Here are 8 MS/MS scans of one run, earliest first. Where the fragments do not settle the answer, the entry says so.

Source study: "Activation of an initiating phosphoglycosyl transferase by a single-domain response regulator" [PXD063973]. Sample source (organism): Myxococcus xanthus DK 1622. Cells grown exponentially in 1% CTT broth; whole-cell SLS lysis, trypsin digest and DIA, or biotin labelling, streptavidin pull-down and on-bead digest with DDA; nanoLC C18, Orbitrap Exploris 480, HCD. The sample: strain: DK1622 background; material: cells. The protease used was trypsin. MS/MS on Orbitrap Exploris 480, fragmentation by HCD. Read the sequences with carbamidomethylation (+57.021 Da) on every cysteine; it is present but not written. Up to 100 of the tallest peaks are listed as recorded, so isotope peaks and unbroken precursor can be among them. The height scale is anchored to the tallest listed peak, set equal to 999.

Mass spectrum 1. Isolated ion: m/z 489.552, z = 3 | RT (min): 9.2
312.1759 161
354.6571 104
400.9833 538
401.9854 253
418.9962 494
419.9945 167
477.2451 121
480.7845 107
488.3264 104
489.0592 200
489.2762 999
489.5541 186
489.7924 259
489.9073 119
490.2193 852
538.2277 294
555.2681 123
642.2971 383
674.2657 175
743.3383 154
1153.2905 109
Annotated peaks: 312.1759 y2; 489.5541 precursor+++; 538.2277 b5; 555.2681 y4; 642.2971 y5; 743.3383 y6
What it could be: {"HSTPDWTSNEHR": 0.90}

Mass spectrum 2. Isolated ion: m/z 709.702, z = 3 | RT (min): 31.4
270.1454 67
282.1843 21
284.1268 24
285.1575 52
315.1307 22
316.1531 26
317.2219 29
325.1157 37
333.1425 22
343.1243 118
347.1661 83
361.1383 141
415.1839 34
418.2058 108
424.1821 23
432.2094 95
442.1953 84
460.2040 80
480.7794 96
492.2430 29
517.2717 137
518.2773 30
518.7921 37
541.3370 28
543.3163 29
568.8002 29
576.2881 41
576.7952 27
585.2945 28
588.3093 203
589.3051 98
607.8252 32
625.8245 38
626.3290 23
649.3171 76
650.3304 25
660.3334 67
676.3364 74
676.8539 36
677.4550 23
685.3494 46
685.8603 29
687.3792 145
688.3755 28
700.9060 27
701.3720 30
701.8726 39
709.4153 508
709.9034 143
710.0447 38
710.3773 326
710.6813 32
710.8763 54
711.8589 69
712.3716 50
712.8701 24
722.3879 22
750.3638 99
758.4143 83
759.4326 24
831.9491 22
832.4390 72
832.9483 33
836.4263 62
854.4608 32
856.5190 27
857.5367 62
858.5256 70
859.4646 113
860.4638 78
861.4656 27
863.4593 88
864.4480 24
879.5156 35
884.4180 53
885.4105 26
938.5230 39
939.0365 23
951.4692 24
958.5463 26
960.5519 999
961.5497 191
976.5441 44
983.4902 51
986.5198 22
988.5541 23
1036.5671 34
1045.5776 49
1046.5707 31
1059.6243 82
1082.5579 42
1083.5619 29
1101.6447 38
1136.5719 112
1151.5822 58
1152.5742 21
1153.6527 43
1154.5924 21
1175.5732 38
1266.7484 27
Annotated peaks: 282.1843 b3-H2O; 347.1661 y3; 418.2058 y4; 517.2717 y5; 518.2773 y5 isotope; 588.3093 y6; 687.3792 y7; 758.4143 y8; 859.4646 y9; 860.4638 y9 isotope; 861.4656 y9 2nd isotope; 884.4180 b9; 958.5463 y10; 1045.5776 y11; 1082.5579 b11; 1083.5619 b11 isotope; 1151.5822 b12-H2O
What it could be: {"LSVDGGPEEVVSVTAVAVAN[Deamidated]GR": 0.85, "something else": 0.15}

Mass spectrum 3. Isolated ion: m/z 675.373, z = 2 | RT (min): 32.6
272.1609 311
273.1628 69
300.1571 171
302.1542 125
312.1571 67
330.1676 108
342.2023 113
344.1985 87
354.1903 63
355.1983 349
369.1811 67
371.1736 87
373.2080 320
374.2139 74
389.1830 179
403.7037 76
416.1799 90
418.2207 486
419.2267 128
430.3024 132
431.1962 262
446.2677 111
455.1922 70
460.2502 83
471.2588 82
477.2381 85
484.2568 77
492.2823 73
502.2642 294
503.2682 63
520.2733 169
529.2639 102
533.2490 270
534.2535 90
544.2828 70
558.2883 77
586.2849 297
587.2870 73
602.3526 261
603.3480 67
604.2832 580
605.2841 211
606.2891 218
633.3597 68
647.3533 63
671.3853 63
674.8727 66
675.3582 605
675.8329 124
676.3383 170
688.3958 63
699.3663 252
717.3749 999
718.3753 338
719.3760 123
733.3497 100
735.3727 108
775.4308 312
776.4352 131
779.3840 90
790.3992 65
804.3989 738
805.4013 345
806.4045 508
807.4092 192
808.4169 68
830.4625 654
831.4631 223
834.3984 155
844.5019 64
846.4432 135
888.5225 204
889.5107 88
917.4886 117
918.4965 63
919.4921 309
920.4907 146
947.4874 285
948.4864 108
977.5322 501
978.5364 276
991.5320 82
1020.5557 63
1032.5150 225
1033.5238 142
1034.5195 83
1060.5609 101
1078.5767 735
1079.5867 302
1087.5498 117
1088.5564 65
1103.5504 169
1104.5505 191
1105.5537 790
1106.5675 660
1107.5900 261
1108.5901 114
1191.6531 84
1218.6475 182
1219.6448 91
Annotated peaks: 272.1609 b3; 273.1628 b3 isotope; 355.1983 b4-H2O; 373.2080 b4; 374.2139 b4 isotope; 416.1799 internal DGDK; 430.3024 y4; 477.2381 internal TFID; 492.2823 a5; 502.2642 b5-H2O; 503.2682 b5-H2O isotope; 520.2733 b5; 602.3526 y6; 633.3597 b6; 699.3663 y7-H2O; 717.3749 y7; 718.3753 y7 isotope; 719.3760 y7 2nd isotope; 830.4625 y8; 831.4631 y8 isotope; 977.5322 y9; 978.5364 y9 isotope; 1060.5609 y10-H2O; 1078.5767 y10; 1079.5867 y10 isotope; 1087.5498 b11-H2O; 1088.5564 b11-H2O isotope; 1105.5537 b11; 1191.6531 y11; 1218.6475 b12; 1219.6448 b12 isotope
What it could be: {"SAITFIDGDKGIL": 0.90}

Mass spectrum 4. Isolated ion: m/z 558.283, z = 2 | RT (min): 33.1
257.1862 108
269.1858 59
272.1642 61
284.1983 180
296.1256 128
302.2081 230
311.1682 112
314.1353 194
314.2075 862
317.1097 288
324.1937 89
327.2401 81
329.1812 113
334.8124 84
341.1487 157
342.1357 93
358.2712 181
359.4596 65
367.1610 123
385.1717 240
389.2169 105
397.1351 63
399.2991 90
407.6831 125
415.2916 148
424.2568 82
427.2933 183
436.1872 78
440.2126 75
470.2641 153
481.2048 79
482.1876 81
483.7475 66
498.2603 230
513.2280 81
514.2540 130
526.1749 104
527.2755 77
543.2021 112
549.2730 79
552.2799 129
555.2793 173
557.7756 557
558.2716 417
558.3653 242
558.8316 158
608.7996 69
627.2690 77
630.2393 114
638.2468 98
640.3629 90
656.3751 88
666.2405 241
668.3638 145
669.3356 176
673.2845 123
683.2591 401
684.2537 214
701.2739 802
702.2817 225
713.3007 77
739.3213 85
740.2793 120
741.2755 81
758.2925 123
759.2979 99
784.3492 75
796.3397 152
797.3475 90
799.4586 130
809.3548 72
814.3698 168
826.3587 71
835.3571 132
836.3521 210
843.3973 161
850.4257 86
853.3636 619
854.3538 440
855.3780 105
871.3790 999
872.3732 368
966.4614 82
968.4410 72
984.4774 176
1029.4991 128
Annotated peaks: 284.1983 y3-H2O; 296.1256 internal PES-H2O; 302.2081 y3; 314.1353 internal PES; 317.1097 b3; 329.1812 internal SAIG; 341.1487 internal NPE; 385.1717 internal PESA; 397.1351 b4-NH3; 415.2916 y4; 498.2603 internal PESAI; 526.1749 b5-NH3; 543.2021 b5; 549.2730 precursor-H2O++; 555.2793 internal PESAIG; 630.2393 b6; 673.2845 a7; 683.2591 b7-H2O; 684.2537 b7-NH3; 701.2739 b7; 702.2817 b7 isotope; 796.3397 b8-H2O; 797.3475 b8-H2O isotope; 799.4586 y8; 814.3698 b8; 853.3636 b9-H2O; 854.3538 b9-NH3; 871.3790 b9; 966.4614 b10-H2O; 984.4774 b10
What it could be: {"SDNPESAIGLL": 0.99}

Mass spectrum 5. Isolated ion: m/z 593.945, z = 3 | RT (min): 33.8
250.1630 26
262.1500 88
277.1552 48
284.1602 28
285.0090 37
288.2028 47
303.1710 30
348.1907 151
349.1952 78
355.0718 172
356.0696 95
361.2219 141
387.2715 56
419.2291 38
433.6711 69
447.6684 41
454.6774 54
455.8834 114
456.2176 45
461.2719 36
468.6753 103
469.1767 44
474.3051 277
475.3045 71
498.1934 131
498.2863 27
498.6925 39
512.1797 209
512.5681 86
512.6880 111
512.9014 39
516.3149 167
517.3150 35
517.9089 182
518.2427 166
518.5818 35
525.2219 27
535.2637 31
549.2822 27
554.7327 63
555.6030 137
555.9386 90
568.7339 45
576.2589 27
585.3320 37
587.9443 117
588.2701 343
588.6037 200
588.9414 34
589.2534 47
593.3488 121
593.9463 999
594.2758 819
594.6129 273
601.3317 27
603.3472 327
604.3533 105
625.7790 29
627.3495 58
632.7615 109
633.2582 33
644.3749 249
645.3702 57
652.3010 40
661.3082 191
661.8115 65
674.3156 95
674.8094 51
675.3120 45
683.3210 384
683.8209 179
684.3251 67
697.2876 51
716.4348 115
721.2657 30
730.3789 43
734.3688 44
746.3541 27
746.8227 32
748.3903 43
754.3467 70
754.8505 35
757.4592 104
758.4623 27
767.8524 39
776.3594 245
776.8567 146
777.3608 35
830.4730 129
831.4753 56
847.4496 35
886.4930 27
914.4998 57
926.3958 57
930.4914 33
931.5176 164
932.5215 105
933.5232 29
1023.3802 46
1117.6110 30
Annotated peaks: 288.2028 y2; 387.2715 y3; 455.8834 y11+++; 456.2176 y11+++ isotope; 516.3149 y4; 517.3150 y4 isotope; 517.9089 y12+++; 518.2427 y12+++ isotope; 518.5818 y12+++ 2nd isotope; 555.6030 y13+++; 555.9386 y13+++ isotope; 587.9443 precursor-H2O+++; 588.2701 precursor-NH3+++; 588.6037 precursor-NH3+++ isotope; 588.9414 precursor-NH3+++ 2nd isotope; 593.9463 precursor+++; 594.2758 precursor+++ isotope; 594.6129 precursor+++ 2nd isotope; 627.3495 y5-NH3; 644.3749 y5; 674.3156 y11-H2O++; 683.3210 y11++; 683.8209 y11++ isotope; 684.3251 y11++ 2nd isotope; 757.4592 y6; 758.4623 y6 isotope; 767.8524 y12-NH3++; 776.3594 y12++; 776.8567 y12++ isotope; 777.3608 y12++ 2nd isotope; 886.4930 y7; 1023.3802 b8
What it could be: {"DIWPTNEEIQEVIR with a calcium ion in place of two protons (+37.947 Da) (unlocalised)": 0.90}

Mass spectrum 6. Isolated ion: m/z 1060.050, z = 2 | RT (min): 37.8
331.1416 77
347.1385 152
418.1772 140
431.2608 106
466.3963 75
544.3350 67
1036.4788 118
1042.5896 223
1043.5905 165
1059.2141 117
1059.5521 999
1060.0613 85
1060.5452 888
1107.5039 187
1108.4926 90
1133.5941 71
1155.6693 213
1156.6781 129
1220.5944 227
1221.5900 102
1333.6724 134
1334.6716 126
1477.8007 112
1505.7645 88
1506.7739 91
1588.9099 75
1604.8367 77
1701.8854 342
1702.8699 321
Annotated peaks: 331.1416 b3; 418.1772 b4; 431.2608 y4; 544.3350 y5; 1042.5896 y10; 1043.5905 y10 isotope; 1059.5521 precursor++; 1060.0613 precursor++ isotope; 1155.6693 y11; 1156.6781 y11 isotope
What it could be: {"VACSLDSMVLGEAQILGQVK as its M+1 isotope": 0.90}

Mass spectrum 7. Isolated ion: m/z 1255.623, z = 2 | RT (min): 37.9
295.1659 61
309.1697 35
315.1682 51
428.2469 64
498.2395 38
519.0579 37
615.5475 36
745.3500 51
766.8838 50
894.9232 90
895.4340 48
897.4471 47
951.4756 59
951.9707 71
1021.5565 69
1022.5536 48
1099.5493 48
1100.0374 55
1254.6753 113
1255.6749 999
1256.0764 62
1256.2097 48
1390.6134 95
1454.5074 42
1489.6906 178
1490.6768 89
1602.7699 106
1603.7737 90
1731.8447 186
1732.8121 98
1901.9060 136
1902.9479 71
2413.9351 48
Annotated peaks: 295.1659 y2; 315.1682 internal GSLG; 745.3500 b15++; 894.9232 b18++; 897.4471 b9; 951.4756 b19++; 951.9707 b19++ isotope; 1021.5565 y10; 1022.5536 y10 isotope; 1099.5493 b23-H2O++; 1100.0374 b23-NH3++; 1390.6134 b14; 1489.6906 b15; 1602.7699 b16; 1603.7737 b16 isotope; 1731.8447 b17; 1901.9060 b19
What it could be: {"AADPERGSLGEGSYVLEGIGGSLLY": 0.90}

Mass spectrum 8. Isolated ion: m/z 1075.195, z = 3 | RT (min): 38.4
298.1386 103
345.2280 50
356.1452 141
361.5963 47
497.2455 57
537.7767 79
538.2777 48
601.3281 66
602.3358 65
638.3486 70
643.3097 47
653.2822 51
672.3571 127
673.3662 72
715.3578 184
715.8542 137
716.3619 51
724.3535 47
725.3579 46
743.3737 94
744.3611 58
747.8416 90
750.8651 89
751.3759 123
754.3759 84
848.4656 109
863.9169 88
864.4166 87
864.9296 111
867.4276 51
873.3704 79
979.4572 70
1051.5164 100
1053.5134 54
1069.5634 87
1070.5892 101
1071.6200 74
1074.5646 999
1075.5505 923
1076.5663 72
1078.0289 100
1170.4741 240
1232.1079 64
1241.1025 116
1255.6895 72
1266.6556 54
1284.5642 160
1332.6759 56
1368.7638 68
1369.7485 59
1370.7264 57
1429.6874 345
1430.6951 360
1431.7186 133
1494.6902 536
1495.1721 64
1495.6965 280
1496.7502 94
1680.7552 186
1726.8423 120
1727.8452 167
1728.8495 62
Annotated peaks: 298.1386 internal PEA; 345.2280 y3; 356.1452 internal EPE; 537.7767 y10++; 538.2777 y10++ isotope; 653.2822 internal PEAPEE; 715.3578 y13++; 715.8542 y13++ isotope; 716.3619 y13++ 2nd isotope; 743.3737 b7; 750.8651 y14++; 848.4656 y8; 863.9169 y16++; 864.4166 y16++ isotope; 1051.5164 b10-H2O; 1429.6874 y13; 1430.6951 y13 isotope; 1726.8423 y16; 1727.8452 y16 isotope; 1728.8495 y16 2nd isotope
What it could be: {"SWGLDIAPQTPVTEPEAPEEPEGGLFEGLR as its M+2 isotope": 0.60, "something else": 0.40}